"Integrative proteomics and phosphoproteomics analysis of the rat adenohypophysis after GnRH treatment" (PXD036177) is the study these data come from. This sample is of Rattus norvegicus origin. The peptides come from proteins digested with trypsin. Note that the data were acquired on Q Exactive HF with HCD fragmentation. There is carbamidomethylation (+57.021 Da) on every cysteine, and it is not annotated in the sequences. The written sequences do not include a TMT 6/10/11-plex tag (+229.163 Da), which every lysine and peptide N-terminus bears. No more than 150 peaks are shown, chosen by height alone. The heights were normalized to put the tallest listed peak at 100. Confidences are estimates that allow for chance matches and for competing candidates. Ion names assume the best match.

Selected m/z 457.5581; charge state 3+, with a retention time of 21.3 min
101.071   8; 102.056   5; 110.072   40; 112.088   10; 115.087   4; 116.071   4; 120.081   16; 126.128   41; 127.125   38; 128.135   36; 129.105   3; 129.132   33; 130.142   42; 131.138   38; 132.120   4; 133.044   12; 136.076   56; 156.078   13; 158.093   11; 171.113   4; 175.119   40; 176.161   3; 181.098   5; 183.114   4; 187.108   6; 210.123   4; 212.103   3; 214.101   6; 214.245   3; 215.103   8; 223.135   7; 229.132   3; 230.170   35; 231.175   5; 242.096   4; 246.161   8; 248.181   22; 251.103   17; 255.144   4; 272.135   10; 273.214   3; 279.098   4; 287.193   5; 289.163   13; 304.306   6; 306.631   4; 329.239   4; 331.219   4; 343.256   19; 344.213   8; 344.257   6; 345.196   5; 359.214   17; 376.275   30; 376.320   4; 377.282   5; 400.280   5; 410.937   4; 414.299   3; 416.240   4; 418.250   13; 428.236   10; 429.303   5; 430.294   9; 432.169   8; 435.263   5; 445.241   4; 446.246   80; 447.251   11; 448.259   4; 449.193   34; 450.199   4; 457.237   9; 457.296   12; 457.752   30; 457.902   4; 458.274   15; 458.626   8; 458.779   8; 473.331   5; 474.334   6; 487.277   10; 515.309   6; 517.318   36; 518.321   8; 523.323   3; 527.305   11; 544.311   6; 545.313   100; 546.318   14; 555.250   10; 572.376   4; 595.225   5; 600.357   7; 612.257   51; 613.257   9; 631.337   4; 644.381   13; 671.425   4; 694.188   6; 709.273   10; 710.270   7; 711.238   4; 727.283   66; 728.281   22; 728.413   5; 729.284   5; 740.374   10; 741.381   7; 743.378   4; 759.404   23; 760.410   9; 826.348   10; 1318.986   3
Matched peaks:
imm E 102.056
imm R-NH3 112.088
tag reporter 126.128
tag reporter 127.125
tag reporter 128.135
tag reporter 129.132
tag reporter 130.142
tag reporter 131.138
imm C(cam) 133.044
imm Y 136.076
y1-NH3 158.093
y1 175.119
SV internal 187.108
VD internal 215.103
whole tag 230.170
whole tag M+1 231.175
DY-CO internal 251.103
y2-NH3 272.135
DY internal 279.098
y2 289.163
y4 2+ 306.631
a1 331.219
b1 359.214
a2 418.250
b2-H2O 428.236
y3-NH3 432.169
b2 446.246
b2 M+1 447.251
y3 449.193
y3 M+1 450.199
a3 517.318
a3 M+1 518.321
b3-H2O 527.305
b3 545.313
b3 M+1 546.318
y4-NH3 595.225
y4 612.257
y4 M+1 613.257
b4 644.381
y5-H2O 709.273
y5-H2O M+1 710.270
y5 727.283
y5 M+1 728.281
y5 M+2 729.284
b5 759.404
b5 M+1 760.410
y6 826.348
What it could be: {"ESVVDYCNR": 0.99}
Modifications: only the fixed ones
Molecular formula: C54[13C]4H92N15[15N]O20S
Mass error: +1.9 ppm
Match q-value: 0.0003
From protein: Translocation protein SEC62 (Sec62, Q7TP42)
Residues: 283-291